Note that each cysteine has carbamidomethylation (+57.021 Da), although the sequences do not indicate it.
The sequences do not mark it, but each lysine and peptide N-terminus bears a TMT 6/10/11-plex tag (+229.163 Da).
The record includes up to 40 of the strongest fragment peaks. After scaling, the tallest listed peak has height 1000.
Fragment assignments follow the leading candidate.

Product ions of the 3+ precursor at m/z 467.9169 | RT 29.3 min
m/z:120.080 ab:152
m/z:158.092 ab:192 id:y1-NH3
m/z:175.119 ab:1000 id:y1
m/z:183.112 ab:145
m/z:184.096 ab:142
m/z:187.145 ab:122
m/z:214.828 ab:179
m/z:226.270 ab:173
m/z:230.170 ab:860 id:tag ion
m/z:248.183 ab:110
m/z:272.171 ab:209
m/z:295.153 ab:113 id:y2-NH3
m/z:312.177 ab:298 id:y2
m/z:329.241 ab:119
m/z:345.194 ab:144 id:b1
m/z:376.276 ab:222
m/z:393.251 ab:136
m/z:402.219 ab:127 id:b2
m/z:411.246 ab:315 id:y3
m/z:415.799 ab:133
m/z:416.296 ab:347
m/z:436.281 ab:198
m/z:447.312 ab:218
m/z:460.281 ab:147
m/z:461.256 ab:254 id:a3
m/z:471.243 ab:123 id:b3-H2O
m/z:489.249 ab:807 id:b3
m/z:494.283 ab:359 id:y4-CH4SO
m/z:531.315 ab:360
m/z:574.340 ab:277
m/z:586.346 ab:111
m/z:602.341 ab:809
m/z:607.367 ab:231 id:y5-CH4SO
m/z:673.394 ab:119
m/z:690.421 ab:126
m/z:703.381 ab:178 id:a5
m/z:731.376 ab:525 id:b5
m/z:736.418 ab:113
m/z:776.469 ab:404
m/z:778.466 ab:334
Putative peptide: DGSLELM(ox)VHR
How sure: 0.99
Next best: none
Mass error: +0.3 ppm | Matched intensity: 51% | Backbone bonds with an ion: 7 of 9 | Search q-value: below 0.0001 | Protein match: Lysosomal alpha-mannosidase (MAN2B1, O00754) | Protein positions: 806-815 | Order taken from the database: L4-E5, L6-M7

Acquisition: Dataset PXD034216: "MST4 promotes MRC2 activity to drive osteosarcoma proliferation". Sample origin: Homo sapiens. Conditions of this sample: strain: SaOS-2; material: osteosarcoma cells; tmt mix: MST4 overexpression and empty vector control, three replicates each. The protease here was trypsin. Instrument = Orbitrap Fusion; fragmentation = HCD.